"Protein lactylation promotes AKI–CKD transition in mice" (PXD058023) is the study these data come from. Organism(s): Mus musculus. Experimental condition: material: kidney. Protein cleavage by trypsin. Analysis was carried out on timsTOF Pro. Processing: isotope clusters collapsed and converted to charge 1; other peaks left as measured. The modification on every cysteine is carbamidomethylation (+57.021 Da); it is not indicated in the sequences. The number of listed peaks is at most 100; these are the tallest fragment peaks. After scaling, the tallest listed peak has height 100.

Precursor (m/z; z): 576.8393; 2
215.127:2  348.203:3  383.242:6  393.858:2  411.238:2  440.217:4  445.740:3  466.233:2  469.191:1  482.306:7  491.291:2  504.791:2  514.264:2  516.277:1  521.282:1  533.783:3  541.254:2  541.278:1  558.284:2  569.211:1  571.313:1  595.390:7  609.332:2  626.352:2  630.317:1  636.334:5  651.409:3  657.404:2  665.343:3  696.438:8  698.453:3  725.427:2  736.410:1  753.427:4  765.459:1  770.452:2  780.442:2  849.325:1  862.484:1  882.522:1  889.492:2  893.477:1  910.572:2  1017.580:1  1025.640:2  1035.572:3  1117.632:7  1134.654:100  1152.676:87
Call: QNK(hib)TLVHVK [90%]
Theoretical neutral mass: 1151.6663 Da
Error: -1.9 ppm
Matched intensity: 44%
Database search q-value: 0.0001
From protein: Bifunctional glutamate/proline--tRNA ligase (Eprs1, Q8CGC7)
Taxon: Mus musculus
Observed mass: 1151.664 Da
Assigned peaks: precursor 1152.676, y6 696.438, y4 482.306, y5 595.390, y3 383.242, b6-NH3 753.427, b3-NH3 440.217, b7-NH3(2+) 445.740, y7 910.572, b4 558.284, b6 770.452, b4-NH3 541.254, b7-H2O 889.492